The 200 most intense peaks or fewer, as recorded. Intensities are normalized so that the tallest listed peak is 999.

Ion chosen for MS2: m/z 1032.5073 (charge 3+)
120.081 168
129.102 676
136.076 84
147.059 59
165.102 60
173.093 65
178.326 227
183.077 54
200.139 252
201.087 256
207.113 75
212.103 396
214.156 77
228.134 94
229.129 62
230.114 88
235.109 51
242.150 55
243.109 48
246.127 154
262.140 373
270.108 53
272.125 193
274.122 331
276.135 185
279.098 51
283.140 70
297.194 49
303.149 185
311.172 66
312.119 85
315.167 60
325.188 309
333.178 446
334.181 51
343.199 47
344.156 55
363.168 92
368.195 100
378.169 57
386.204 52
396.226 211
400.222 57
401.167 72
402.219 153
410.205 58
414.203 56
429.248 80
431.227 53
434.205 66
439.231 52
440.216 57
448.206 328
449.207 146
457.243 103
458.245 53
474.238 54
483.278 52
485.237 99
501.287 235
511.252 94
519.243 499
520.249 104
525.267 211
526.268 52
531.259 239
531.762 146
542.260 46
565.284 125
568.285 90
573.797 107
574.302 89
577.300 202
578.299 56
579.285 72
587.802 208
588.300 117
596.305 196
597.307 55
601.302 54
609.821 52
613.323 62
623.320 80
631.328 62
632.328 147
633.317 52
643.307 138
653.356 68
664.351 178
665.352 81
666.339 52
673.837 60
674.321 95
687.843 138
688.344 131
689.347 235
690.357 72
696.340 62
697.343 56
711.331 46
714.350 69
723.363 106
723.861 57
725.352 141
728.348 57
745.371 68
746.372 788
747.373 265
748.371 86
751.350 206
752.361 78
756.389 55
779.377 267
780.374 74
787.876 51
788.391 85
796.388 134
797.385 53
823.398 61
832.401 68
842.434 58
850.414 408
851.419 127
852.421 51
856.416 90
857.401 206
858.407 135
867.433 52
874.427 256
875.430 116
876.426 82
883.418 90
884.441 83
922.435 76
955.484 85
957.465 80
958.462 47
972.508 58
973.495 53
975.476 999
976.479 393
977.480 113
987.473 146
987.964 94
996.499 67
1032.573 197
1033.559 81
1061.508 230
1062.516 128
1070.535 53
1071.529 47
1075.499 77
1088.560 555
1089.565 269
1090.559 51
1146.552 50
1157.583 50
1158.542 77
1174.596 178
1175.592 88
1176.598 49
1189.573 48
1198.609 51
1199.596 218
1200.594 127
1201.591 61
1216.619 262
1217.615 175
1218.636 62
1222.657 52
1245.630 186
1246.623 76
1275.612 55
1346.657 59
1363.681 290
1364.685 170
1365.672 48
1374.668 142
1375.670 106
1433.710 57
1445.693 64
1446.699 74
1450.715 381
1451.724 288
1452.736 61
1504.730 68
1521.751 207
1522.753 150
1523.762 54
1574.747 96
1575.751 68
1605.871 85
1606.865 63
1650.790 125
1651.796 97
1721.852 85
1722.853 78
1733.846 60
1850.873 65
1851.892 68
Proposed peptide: VC[Propionamide]KVYDAPNLAEAEASFQITQGGIADAKD (99%)
PTMs: propionamide on C2; Matched intensity: 74%; Bonds covered: 26 of 28; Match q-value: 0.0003; Residues the ladder does not order: V1-C2, K28-D29
Fragment ions: 120.081 (imm F) | 136.076 (imm Y) | 173.093 (internal AE-CO) | 183.077 (internal AE-H2O) | 200.139 (internal AK) | 201.087 (internal AE) | 207.113 (internal SF-CO) | 212.103 (internal PN) | 214.156 (internal QI-CO) | 228.134 (internal NL) | 230.114 (internal TQ) | 235.109 (internal SF) | 242.150 (internal QI) | 243.109 (internal QGG) | 246.127 (a2) | 262.140 (y2) | 272.125 (internal AEA) | 274.122 (b2) | 276.135 (internal FQ) | 279.098 (internal YD) | 283.140 (internal APN) | 303.149 (internal C[Propionamide]K) | 315.167 (y3-H2O) | 325.188 (internal PNL) | 333.178 (y3) | 334.181 (y3+i) | 343.199 (internal QIT) | 344.156 (internal TQGG) | 363.168 (internal SFQ) | 378.169 (internal VYD) | 386.204 (internal ADAK) | 396.226 (internal APNL) | 400.222 (internal ITQG) | 401.167 (internal AEAE) | 402.219 (b3) | 434.205 (internal ASFQ) | 448.206 (y4) | 449.207 (internal VYDA) | 474.238 (b8^2) | 483.278 (b4-H2O) | 501.287 (b4) | 519.243 (y5) | 520.249 (y5+i) | 525.267 (internal PNLAE) | 526.268 (internal PNLAE+i) | 531.259 (b9^2) | 531.762 (b9^2+i) | 565.284 (internal C[Propionamide]KVY) | 579.285 (b10-NH3^2) | 587.802 (b10^2) | 588.300 (b10^2+i) | 596.305 (internal PNLAEA) | 597.307 (internal PNLAEA+i) | 623.320 (b11^2) | 632.328 (y6) | 664.351 (b5) | 665.352 (b5+i) | 673.837 (y13-NH3^2) | 687.843 (b12^2) | 688.344 (b12^2+i) | 689.347 (y7) | 714.350 (b13-H2O^2) | 723.363 (b13^2) | 723.861 (b13^2+i) | 746.372 (y8) | 747.373 (y8+i) | 748.371 (y8+2i) | 779.377 (b6) | 780.374 (b6+i) | 787.876 (b14^2) | 823.398 (b15^2) | 832.401 (b7-H2O) | 850.414 (b7) | 851.419 (b7+i) | 852.421 (b7+2i) | 856.416 (y9-H2O) | 857.401 (y9-NH3) | 858.407 (y9-NH3+i) | 874.427 (y9) | 875.430 (y9+i) | 876.426 (y9+2i) | 957.465 (y10-H2O) | 958.462 (y10-H2O+i) | 975.476 (y10) | 976.479 (y10+i) | 977.480 (y10+2i) | 1061.508 (b9) | 1062.516 (b9+i) | 1088.560 (y11) | 1089.565 (y11+i) | 1090.559 (y11+2i) | 1174.596 (b10) | 1175.592 (b10+i) | 1176.598 (b10+2i) | 1198.609 (y12-H2O) | 1199.596 (y12-NH3) | 1200.594 (y12-NH3+i) | 1201.591 (y12-NH3+2i) | 1216.619 (y12) | 1217.615 (y12+i) | 1245.630 (b11) | 1246.623 (b11+i) | 1346.657 (y13-NH3) | 1363.681 (y13) | 1364.685 (y13+i) | 1374.668 (b12) | 1375.670 (b12+i) | 1433.710 (y14-NH3) | 1450.715 (y14) | 1451.724 (y14+i) | 1452.736 (y14+2i) | 1504.730 (y15-NH3) | 1521.751 (y15) | 1522.753 (y15+i) | 1523.762 (y15+2i) | 1574.747 (b14) | 1575.751 (b14+i) | 1650.790 (y16) | 1651.796 (y16+i) | 1721.852 (y17) | 1722.853 (y17+i) | 1850.873 (y18)

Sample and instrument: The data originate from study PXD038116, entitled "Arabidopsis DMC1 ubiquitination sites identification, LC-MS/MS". Sample details: organism: Arabidopsis thaliana; material: recombinant DMC1 protein purified from Escherichia coli; treatment: in vitro ubiquitination assay. Proteins were proteolysed with trypsin. Measured on Orbitrap Fusion Lumos.